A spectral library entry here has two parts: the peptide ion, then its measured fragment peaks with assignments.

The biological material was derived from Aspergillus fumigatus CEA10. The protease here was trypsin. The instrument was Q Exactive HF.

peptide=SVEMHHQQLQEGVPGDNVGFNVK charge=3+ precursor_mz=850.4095
MZ 120.081 INT 8 = Imm-F
MZ 129.102 INT 11 = y1-H2O
MZ 130.065 INT 5
MZ 130.086 INT 6 = y1-NH3
MZ 147.113 INT 9 = y1
MZ 155.081 INT 5 = int(PG)
MZ 159.091 INT 15
MZ 159.112 INT 46 = a2
MZ 187.108 INT 23 = b2
MZ 241.082 INT 5
MZ 242.149 INT 9 = int(QL)
MZ 246.181 INT 6 = y2
MZ 258.108 INT 10 = int(QE)
MZ 270.108 INT 13 = int(PGD)
MZ 297.120 INT 9 = int(QEG-H2O)
MZ 298.103 INT 10
MZ 315.129 INT 24 = int(QEG)
MZ 316.151 INT 13 = b3
MZ 319.140 INT 8 = int(GFN)
MZ 339.130 INT 5
MZ 360.223 INT 9 = y3
MZ 367.125 INT 6
MZ 384.150 INT 15 = int(PGDN)
MZ 433.701 INT 5
MZ 455.223 INT 9
MZ 466.192 INT 7
MZ 475.219 INT 7
MZ 483.219 INT 18 = int(PGDNV)
MZ 489.216 INT 23 = b8++
MZ 507.292 INT 10 = y4
MZ 523.214 INT 7
MZ 523.767 INT 17 = y10++
MZ 531.759 INT 6
MZ 540.240 INT 5 = int(PGDNVG)
MZ 545.758 INT 12 = b9++
MZ 554.275 INT 6
MZ 556.259 INT 6
MZ 564.314 INT 38 = y5
MZ 584.250 INT 11 = b5
MZ 609.787 INT 10 = b10++
MZ 663.381 INT 9 = y6
MZ 670.286 INT 7
MZ 674.305 INT 6 = b11++
MZ 687.310 INT 7
MZ 693.312 INT 8 = a6
MZ 694.311 INT 8 = b12-NH3++
MZ 702.819 INT 13 = b12++
MZ 721.309 INT 17 = b6
MZ 738.345 INT 5
MZ 777.427 INT 16 = y7
MZ 784.326 INT 8
MZ 791.326 INT 6
MZ 801.352 INT 11
MZ 821.385 INT 6
MZ 892.457 INT 8 = y8
MZ 900.416 INT 13
MZ 949.472 INT 21 = y9
MZ 977.426 INT 24 = b8
MZ 1029.509 INT 12 = y10-NH3
MZ 1046.526 INT 100 = y10
MZ 1090.506 INT 20 = b9
MZ 1218.544 INT 6
MZ 1404.637 INT 8 = b12
MZ 1503.705 INT 7 = b13
Assignment confidence: very strong, 99%

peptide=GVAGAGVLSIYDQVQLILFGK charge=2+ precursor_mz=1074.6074
MZ 129.102 INT 85 = a2
MZ 155.118 INT 29
MZ 157.097 INT 33 = b2
MZ 183.113 INT 69
MZ 200.102 INT 21 = int(AGA)
MZ 204.135 INT 100 = y2
MZ 216.693 INT 47
MZ 225.051 INT 19
MZ 228.134 INT 41 = b3
MZ 254.150 INT 53
MZ 257.124 INT 58 = int(AGAG)
MZ 257.160 INT 33 = a4
MZ 285.155 INT 73 = b4
MZ 290.155 INT 22
MZ 311.171 INT 76
MZ 314.143 INT 22
MZ 328.198 INT 76 = a5
MZ 339.203 INT 46
MZ 341.218 INT 25 = int(VQL)
MZ 351.202 INT 80 = y3
MZ 353.221 INT 19
MZ 354.178 INT 21
MZ 355.236 INT 21 = int(QLI)
MZ 356.193 INT 68 = b5
MZ 368.194 INT 26
MZ 382.248 INT 22
MZ 385.219 INT 68 = a6
MZ 395.208 INT 26 = b6-H2O
MZ 407.157 INT 23 = int(YDQ)
MZ 410.237 INT 85
MZ 413.214 INT 63 = b6
MZ 421.021 INT 19
MZ 455.252 INT 23
MZ 464.287 INT 92 = y4
MZ 467.258 INT 30
MZ 481.280 INT 28
MZ 484.289 INT 52 = a7
MZ 494.267 INT 41 = b7-H2O
MZ 512.282 INT 19 = b7
MZ 577.368 INT 37 = y5
MZ 584.306 INT 35
MZ 617.622 INT 19
MZ 619.309 INT 19
MZ 673.358 INT 18
MZ 688.322 INT 23
MZ 690.453 INT 40 = y6
MZ 747.360 INT 24
MZ 973.517 INT 25
MZ 1323.729 INT 26 = y11
MZ 1975.772 INT 21
Assignment confidence: very strong, 99%

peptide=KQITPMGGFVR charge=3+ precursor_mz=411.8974
MZ 120.081 INT 100 = b2-H2O++
MZ 129.102 INT 32
MZ 133.086 INT 13
MZ 136.075 INT 10
MZ 147.114 INT 9
MZ 153.392 INT 7
MZ 158.092 INT 9 = y1-NH3
MZ 175.119 INT 31 = y1
MZ 215.509 INT 8
MZ 216.226 INT 32
MZ 235.106 INT 8
MZ 240.134 INT 14 = b2-NH3
MZ 257.161 INT 18 = b2
MZ 262.119 INT 23 = int(GGF)
MZ 274.187 INT 19 = y2
MZ 294.181 INT 12
MZ 329.857 INT 8
MZ 370.245 INT 14 = b3
MZ 421.253 INT 14 = y3
MZ 423.694 INT 8
MZ 432.627 INT 9
MZ 453.281 INT 39 = b4-H2O
MZ 471.295 INT 41 = b4
MZ 535.299 INT 77 = y5
MZ 550.317 INT 9
MZ 666.337 INT 12 = y6
Assignment confidence: very strong, 99%

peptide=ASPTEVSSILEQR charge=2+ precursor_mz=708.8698
MZ 120.081 INT 14
MZ 136.076 INT 26
MZ 171.112 INT 22 = int(PT-CO)
MZ 175.119 INT 20 = y1
MZ 181.098 INT 33 = int(PT-H2O)
MZ 185.165 INT 26
MZ 199.108 INT 27 = int(PT)
MZ 213.160 INT 19
MZ 218.256 INT 15
MZ 284.137 INT 25
MZ 295.863 INT 13
MZ 303.084 INT 17
MZ 303.176 INT 24 = y2
MZ 310.140 INT 36 = int(PTE-H2O)
MZ 328.151 INT 28 = int(PTE)
MZ 346.937 INT 13
MZ 399.221 INT 15
MZ 513.689 INT 14
MZ 545.308 INT 27 = y4
MZ 632.598 INT 13
MZ 745.419 INT 27 = y6
MZ 832.451 INT 100 = y7
MZ 878.102 INT 14
MZ 931.520 INT 46 = y8
MZ 1060.563 INT 40 = y9
MZ 1161.614 INT 27 = y10
MZ 1162.601 INT 15
Assignment confidence: very strong, 99%

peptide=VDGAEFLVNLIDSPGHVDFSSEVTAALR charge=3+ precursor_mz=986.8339
MZ 120.081 INT 63 = Imm-F
MZ 129.066 INT 29 = int(GA)
MZ 129.102 INT 15
MZ 136.075 INT 28
MZ 159.091 INT 27
MZ 169.097 INT 20
MZ 173.055 INT 29 = int(DG)
MZ 175.119 INT 51 = y1
MZ 187.107 INT 26 = a2
MZ 200.139 INT 32 = int(NL-CO)
MZ 201.123 INT 17 = int(VT)
MZ 213.161 INT 15 = int(LV)
MZ 214.119 INT 39 = int(VN)
MZ 215.103 INT 58 = b2
MZ 216.040 INT 21
MZ 216.099 INT 15
MZ 228.135 INT 54 = int(NL)
MZ 233.164 INT 15 = int(FL-CO)
MZ 244.093 INT 61 = int(DGA)
MZ 258.109 INT 48 = int(GAE)
MZ 261.160 INT 32 = int(FL)
MZ 272.124 INT 100 = b3
MZ 277.118 INT 40 = int(EF)
MZ 288.203 INT 16 = y2
MZ 292.140 INT 26 = int(PGH)
MZ 297.154 INT 30
MZ 303.133 INT 19
MZ 315.166 INT 31 = a4
MZ 327.204 INT 67 = int(LVN)
MZ 341.217 INT 24 = int(NLI)
MZ 343.160 INT 22 = b4
MZ 348.156 INT 17 = int(AEF)
MZ 373.136 INT 65 = int(DGAE)
MZ 390.201 INT 24 = int(EFL)
MZ 405.177 INT 27 = int(GAEF)
MZ 427.187 INT 17
MZ 430.274 INT 15 = y4
MZ 440.287 INT 20 = int(LVNL)
MZ 506.234 INT 21 = int(PGHVD)
MZ 520.203 INT 36
MZ 531.326 INT 33 = y5
MZ 574.249 INT 17
MZ 591.279 INT 16 = a6
MZ 615.279 INT 18
MZ 619.268 INT 23 = b6
MZ 630.396 INT 25 = y6
MZ 633.287 INT 37
MZ 720.911 INT 16
MZ 732.351 INT 15 = b7
MZ 793.396 INT 22 = y15++
MZ 837.427 INT 18
MZ 846.453 INT 18 = y8
MZ 933.495 INT 46 = y9
MZ 1080.566 INT 69 = y10
MZ 1195.593 INT 79 = y11
MZ 1294.663 INT 70 = y12
MZ 1432.722 INT 15
MZ 1488.756 INT 28 = y14
MZ 1489.731 INT 15
MZ 1585.799 INT 56 = y15
MZ 1672.824 INT 28 = y16
MZ 1673.830 INT 32 = y16 isotope
MZ 1787.847 INT 24 = y17
MZ 1788.835 INT 31
Assignment confidence: very strong, 99%

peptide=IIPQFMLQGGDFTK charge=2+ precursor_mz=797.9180
MZ 120.081 INT 47 = Imm-F
MZ 129.102 INT 36 = y1-H2O
MZ 130.065 INT 13
MZ 130.086 INT 21 = y1-NH3
MZ 136.076 INT 27
MZ 141.102 INT 8
MZ 147.113 INT 24 = y1
MZ 155.118 INT 7
MZ 159.077 INT 13
MZ 159.092 INT 52
MZ 159.113 INT 16
MZ 170.059 INT 10
MZ 173.128 INT 11
MZ 175.119 INT 24
MZ 183.112 INT 9
MZ 183.150 INT 14
MZ 185.165 INT 8
MZ 186.124 INT 10
MZ 187.108 INT 18
MZ 187.144 INT 14
MZ 197.128 INT 14
MZ 198.123 INT 21
MZ 199.143 INT 7
MZ 199.181 INT 39 = a2
MZ 200.139 INT 27
MZ 201.123 INT 11
MZ 202.085 INT 8
MZ 211.144 INT 11
MZ 215.138 INT 12
MZ 216.098 INT 8
MZ 226.119 INT 100
MZ 227.101 INT 8
MZ 227.176 INT 10 = b2
MZ 228.134 INT 15
MZ 242.150 INT 16
MZ 248.160 INT 11 = y2
MZ 258.146 INT 9
MZ 296.197 INT 7
MZ 325.186 INT 10
MZ 360.221 INT 7
MZ 373.187 INT 47 = int(PQF)
MZ 388.255 INT 8
MZ 395.230 INT 11 = y3
MZ 414.220 INT 9
MZ 415.214 INT 9
MZ 478.196 INT 7
MZ 504.228 INT 20 = int(PQFM)
MZ 510.259 INT 9 = y4
MZ 567.272 INT 9 = y5
MZ 614.352 INT 27
MZ 617.310 INT 8 = int(PQFML)
MZ 624.302 INT 32 = y6
MZ 669.336 INT 12
MZ 710.335 INT 21
MZ 735.332 INT 19 = y7-NH3
MZ 752.354 INT 21 = y7
MZ 865.442 INT 25 = y8
MZ 895.434 INT 8
MZ 966.476 INT 10
MZ 974.459 INT 9
MZ 996.478 INT 20 = y9
MZ 1023.496 INT 11
MZ 1143.546 INT 28 = y10
MZ 1368.656 INT 17 = y12
Assignment confidence: very strong, 99%